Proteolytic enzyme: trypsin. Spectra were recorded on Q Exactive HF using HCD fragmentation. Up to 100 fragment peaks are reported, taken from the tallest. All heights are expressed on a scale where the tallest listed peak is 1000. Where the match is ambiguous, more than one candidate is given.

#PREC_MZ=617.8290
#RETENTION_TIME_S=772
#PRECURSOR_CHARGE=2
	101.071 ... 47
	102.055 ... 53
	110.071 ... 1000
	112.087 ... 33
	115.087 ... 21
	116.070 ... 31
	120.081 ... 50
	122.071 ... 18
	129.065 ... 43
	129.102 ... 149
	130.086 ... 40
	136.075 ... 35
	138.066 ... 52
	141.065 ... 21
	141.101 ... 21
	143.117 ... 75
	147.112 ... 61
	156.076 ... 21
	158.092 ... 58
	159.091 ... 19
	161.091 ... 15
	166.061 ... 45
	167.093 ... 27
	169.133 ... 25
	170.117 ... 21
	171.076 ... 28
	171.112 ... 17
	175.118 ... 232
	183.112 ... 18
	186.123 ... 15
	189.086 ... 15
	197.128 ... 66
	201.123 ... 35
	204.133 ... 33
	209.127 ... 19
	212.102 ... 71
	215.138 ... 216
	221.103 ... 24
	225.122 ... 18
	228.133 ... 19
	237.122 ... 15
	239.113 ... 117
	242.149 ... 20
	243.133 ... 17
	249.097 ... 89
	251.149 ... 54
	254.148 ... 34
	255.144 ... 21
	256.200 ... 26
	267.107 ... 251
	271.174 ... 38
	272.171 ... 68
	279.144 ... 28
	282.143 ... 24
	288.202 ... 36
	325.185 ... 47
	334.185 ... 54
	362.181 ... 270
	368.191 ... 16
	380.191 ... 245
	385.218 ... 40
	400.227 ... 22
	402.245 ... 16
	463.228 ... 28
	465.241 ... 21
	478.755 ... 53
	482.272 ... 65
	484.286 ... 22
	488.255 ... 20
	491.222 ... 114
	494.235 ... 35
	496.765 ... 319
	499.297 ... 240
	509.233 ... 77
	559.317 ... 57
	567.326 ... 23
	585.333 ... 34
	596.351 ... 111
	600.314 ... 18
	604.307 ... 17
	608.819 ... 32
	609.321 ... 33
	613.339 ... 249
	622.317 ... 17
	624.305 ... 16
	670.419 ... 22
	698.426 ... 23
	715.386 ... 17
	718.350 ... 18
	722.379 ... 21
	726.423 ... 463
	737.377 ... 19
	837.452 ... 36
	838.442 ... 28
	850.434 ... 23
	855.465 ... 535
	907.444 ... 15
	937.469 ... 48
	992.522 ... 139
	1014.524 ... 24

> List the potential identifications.
EIHEINPNLR, 99%

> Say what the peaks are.
a1 (102.055) | imm H (110.071) | imm R-NH3 (112.087) | y1-NH3 (158.092) | y1 (175.118) | internal NP (212.102) | a2 (215.138) | b2-H2O (225.122) | internal IN (228.133) | internal HE-CO (239.113) | b2 (243.133) | internal HE-H2O (249.097) | internal IH (251.149) | internal HE (267.107) | y2-NH3 (271.174) | y2 (288.202) | internal INP (325.185) | b3-H2O (362.181) | b3 (380.191) | y3-NH3 (385.218) | y3 (402.245) | y4-NH3 (482.272) | y8-NH3^2 (488.255) | b4-H2O (491.222) | internal HEIN (494.235) | y8^2 (496.765) | y4 (499.297) | b4 (509.233) | b5-H2O (604.307) | precursor-H2O^2 (608.819) | precursor-NH3^2 (609.321) | y5 (613.339) | b5 (622.317) | b6-H2O (718.350) | y6 (726.423) | y7-H2O (837.452) | y7-NH3 (838.442) | y7 (855.465) | y8 (992.522)